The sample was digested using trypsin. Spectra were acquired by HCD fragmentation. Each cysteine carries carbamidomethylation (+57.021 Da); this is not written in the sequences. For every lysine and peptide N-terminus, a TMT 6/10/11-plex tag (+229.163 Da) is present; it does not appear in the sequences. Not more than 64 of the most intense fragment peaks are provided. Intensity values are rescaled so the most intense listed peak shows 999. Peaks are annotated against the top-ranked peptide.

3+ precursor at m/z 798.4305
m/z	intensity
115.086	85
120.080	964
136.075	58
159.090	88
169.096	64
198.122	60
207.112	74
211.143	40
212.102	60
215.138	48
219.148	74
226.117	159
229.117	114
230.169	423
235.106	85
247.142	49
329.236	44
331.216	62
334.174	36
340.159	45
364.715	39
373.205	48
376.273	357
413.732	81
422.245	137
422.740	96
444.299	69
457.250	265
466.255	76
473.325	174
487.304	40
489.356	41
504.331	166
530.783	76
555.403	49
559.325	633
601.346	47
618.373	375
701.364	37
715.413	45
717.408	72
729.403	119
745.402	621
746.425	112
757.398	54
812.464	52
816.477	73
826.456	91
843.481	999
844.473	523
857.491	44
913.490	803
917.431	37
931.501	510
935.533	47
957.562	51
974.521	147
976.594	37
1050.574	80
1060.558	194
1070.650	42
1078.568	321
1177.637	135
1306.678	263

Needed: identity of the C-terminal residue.
Lysine, K.

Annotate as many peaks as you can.
| m/z | ion |
|---|---|
| 376.273 | y1 +K |
| 504.331 | y2 +Q |
| 618.373 | y3 +N |
| 746.425 | y4 +Q |
| 843.481 | y5 +P |
| 422.245 | y5(2+) |
| 974.521 | y6 +M |
| 331.216 | b1 +T |
| 444.299 | b2 +I |
| 559.325 | b3 +D |
| 745.402 | b4 +W |
| 844.473 | b5 +V |
| 931.501 | b6 +S |
| 1078.568 | b7 +F |
| 1177.637 | b8 +V |
| 1306.678 | b9 +E |
| 487.304 | y2-NH3 |
| 601.346 | y3-NH3 |
| 729.403 | y4-NH3 |
| 413.732 | y5-NH3(2+) |
| 826.456 | b5-H2O |
| 913.490 | b6-H2O |
| 1060.558 | b7-H2O |
| 717.408 | a4 |
| 816.477 | a5 |
| 1050.574 | a7 |
| 198.122 | PQ-CO internal |
| 207.112 | SF-CO internal |
| 219.148 | FV-CO internal |
| 226.117 | PQ internal |
| 229.117 | ID internal |
| 235.106 | SF internal |
| 247.142 | FV internal |
| 334.174 | VSF internal |
| 340.159 | PQN internal |
| 120.080 | immonium F |
| 159.090 | immonium W |
| 230.169 | whole tag |

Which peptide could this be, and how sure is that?
TIDWVSFVEIMPQNQK - very high, 99%

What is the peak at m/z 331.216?
That peak, m/z 331.216, is b1: the first residue (T), charge 1+.

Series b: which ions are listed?
b1, b2, b3, b4, b5, b6, b7, b8 and b9.